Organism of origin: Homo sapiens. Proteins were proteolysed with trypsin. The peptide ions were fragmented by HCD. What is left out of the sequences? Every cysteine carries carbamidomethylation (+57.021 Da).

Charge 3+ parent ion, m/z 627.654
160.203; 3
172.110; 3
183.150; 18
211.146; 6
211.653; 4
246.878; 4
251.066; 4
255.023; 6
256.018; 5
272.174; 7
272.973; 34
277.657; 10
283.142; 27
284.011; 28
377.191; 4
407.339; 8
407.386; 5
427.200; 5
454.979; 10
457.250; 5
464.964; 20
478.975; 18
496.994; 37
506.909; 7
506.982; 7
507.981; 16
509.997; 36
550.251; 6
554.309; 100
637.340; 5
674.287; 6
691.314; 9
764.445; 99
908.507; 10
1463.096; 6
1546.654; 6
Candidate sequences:
1) LSNM[Oxidation]QTPGQGSPLPGQPR | good, 90%
Modifications: oxidation on M4
Theoretical neutral mass: 1879.9210 Da
Share of listed intensity explained: 52%
Cleavages seen: 6 of 17
Source protein: CHD1 helical C-terminal domain containing protein 1 (CHCT1, Q86WR6)
Protein's organism: Homo sapiens
Observed mass: 1879.940 Da
Order taken from the database: L1-T6, P7-Q9, G10-S11, P12-L13, G15-Q16, P17-R18
Marked peaks:
183.15: internal-PL-CO
211.15: internal-PL
272.17: y2
277.66: y5 2+
283.14: internal-PGQ
427.20: internal-PGQGS
457.25: y4
554.31: y5
637.34: y13-H2O 2+
674.29: b6-NH3
691.31: b6
764.45: y7
908.51: y9